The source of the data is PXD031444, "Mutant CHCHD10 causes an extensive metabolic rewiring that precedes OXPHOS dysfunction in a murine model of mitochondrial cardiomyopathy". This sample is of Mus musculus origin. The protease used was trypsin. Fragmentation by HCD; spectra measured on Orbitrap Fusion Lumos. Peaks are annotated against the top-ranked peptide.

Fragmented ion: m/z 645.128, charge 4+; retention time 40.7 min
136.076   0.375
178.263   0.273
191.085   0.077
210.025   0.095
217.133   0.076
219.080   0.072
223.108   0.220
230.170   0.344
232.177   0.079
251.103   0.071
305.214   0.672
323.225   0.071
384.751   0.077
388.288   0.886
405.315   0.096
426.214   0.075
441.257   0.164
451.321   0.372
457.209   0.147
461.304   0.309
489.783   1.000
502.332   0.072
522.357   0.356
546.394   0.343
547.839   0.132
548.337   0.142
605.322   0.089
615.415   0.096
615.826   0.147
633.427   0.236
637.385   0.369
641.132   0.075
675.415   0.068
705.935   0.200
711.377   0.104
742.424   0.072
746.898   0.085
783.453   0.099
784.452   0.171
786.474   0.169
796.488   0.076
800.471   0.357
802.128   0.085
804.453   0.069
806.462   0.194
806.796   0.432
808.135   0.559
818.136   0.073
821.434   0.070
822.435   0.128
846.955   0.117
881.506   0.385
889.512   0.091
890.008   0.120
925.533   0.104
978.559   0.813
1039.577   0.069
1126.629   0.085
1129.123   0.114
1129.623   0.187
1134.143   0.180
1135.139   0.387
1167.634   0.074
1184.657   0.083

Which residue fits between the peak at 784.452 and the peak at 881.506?
The spacing of 97.054 matches proline (P), whose residue mass is 97.053.

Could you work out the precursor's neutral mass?
From (m/z − 1.00728) × 4 we get 2576.483 Da.

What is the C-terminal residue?
Lysine, symbol K.

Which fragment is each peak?
ion	m/z
y1	451.321
y2	522.357
y3	637.385
y4	784.452
y5	881.506
y5^2	441.257
y6	978.559
y6^2	489.783
y7^2	705.935
b2	546.394
b3	633.427
b4	796.488
b5	925.533
b6	1039.577
b7	1167.634
b8^2	800.471
b3-H2O	615.415
internal SY-CO	223.108
internal SY	251.103
internal PPFD	457.209
internal NQK(+304.21)	675.415
internal ENQK(+304.21)	804.453
imm. Y	136.076
whole tag	305.214

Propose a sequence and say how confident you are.
1. LK(+304.21)SYENQK(+304.21)PPFDAK(+304.21), 99%

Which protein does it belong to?
NADPH--cytochrome P450 reductase (Por, P37040), residues 266 to 279.